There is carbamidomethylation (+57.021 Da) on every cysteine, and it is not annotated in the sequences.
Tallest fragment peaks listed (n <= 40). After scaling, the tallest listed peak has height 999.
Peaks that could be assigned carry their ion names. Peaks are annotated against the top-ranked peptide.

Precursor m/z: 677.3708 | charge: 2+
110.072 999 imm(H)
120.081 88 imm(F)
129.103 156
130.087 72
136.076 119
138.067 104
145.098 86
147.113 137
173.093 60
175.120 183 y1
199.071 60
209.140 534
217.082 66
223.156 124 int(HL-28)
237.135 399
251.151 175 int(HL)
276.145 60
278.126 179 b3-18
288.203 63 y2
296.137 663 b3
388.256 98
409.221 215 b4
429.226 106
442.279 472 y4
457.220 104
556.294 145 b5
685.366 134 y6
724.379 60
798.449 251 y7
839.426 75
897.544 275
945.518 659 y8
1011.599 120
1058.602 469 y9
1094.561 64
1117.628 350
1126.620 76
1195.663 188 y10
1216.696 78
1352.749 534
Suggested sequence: SAHLFLQDGPLR
Probability correct: 0.90
Other possibilities: none
Modifications: none
Calculated mass: 1352.7201 Da
Precursor error: +5.1 ppm
Matched intensity: 57%
Taxon: Streptomyces rimosus
Order not shown by the fragments: S1-A2, Q7-D8, G9-P10

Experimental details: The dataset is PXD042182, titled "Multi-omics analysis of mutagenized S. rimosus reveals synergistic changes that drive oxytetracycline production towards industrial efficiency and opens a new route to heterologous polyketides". Source species: Streptomyces rimosus subsp. rimosus. The enzyme used for digestion was trypsin. The measurements were made on Q Exactive HF. Fragment peaks have been charge-reduced to 1+ wherever their charge could be determined.